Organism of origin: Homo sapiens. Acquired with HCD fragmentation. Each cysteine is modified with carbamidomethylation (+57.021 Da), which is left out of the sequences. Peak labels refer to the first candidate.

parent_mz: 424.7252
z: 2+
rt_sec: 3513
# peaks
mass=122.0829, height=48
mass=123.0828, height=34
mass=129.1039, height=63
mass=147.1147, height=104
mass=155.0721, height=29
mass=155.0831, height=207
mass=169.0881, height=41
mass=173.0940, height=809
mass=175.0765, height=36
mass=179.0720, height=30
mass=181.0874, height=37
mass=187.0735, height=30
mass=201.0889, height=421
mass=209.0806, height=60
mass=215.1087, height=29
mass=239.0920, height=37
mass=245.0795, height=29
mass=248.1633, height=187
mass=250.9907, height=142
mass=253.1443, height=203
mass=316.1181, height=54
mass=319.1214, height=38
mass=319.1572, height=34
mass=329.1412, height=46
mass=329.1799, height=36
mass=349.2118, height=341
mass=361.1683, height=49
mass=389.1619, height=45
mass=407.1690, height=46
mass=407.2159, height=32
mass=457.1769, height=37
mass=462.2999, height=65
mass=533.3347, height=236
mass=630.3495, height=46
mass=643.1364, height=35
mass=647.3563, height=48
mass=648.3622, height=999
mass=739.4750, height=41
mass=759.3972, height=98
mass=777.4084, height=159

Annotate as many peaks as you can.
147.1147 y1 +K; 248.1633 y2 +T; 349.2118 y3 +T; 462.2999 y4 +L; 533.3347 y5 +A; 648.3622 y6 +D; 777.4084 y7 +E; 201.0889 b2 +AE; 316.1181 b3 +D; 129.1039 y1-H2O; 630.3495 y6-H2O; 759.3972 y7-H2O; 173.0940 a2; 187.0735 int(DA); 245.0795 int(ED)

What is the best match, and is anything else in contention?
1) AEDALTTK (99%)

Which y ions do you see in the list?
y1, y2, y3, y4, y5, y6 and y7.

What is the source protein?
Ketimine reductase mu-crystallin (CRYM, Q14894), residues 68 to 75.

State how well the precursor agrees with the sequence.
Theoretical m/z = 424.7216, thus error = +8.4 ppm.